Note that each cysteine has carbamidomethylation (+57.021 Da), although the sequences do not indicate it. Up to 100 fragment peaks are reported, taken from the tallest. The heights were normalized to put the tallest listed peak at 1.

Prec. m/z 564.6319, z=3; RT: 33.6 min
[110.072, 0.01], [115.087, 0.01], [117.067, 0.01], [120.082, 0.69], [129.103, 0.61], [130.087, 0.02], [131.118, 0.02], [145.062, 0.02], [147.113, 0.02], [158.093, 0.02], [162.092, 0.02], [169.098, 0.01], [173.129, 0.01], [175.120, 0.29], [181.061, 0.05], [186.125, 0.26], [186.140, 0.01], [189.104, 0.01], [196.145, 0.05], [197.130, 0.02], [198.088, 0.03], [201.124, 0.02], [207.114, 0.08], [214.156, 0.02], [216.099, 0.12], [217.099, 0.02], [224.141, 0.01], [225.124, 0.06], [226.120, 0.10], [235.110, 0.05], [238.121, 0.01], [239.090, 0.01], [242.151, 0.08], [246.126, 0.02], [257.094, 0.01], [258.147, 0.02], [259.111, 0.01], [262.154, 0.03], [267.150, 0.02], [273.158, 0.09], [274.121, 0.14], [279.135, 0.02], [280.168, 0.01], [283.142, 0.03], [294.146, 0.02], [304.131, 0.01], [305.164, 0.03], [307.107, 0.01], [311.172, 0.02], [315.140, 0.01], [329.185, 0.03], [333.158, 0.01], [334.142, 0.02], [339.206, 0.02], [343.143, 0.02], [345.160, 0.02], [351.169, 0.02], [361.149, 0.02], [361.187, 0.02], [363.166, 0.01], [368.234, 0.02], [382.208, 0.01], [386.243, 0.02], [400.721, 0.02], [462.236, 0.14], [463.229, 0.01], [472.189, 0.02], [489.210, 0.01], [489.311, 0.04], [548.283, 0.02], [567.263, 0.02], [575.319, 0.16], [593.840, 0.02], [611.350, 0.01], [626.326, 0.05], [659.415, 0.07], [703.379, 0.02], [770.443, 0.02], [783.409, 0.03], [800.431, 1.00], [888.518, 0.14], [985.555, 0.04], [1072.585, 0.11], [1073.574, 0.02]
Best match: GSFSQLSGKPQLTADR
Confidence: very high
Molecular formula: C72H118N22O25
Calculated monoisotopic mass: 1690.8638 Da
Explained intensity: 68%
Bonds covered: 9 of 15
Source protein: Golgi-associated RAB2 interactor protein 1A (GARIN1A, Q6NXP2)
Order not fixed by the main ion series: G1-S2, F3-L6, G8-K9, A14-D15
Annotation: y7 at 800.43; imm. F at 120.08; y1 at 175.12; int. GK at 186.13; y5 at 575.32; y4 at 462.24; b3-H2O at 274.12; int. SQ at 216.10; y10 at 1072.59; int. PQ at 226.12; int. SGK at 273.16; int. SF-CO at 207.11; int. QL at 242.15; int. SF at 235.11; y9 at 985.56; int. SQL at 329.19; int. SQ-H2O at 198.09; y7-NH3 at 783.41; y6 at 703.38; int. PQL at 339.21; b4-H2O at 361.15; int. LSGK at 386.24; int. QL-CO at 214.16; b2 at 145.06; y3 at 361.19; int. LS at 201.12; y1-NH3 at 158.09; int. SF-H2O at 217.10; y7^2 at 400.72; int. SQL-H2O at 311.17; int. LSG at 258.15; b5-H2O at 489.21; a2 at 117.07; int. LS-CO at 173.13

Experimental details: Organism of origin: Homo sapiens. Fragmentation used: HCD.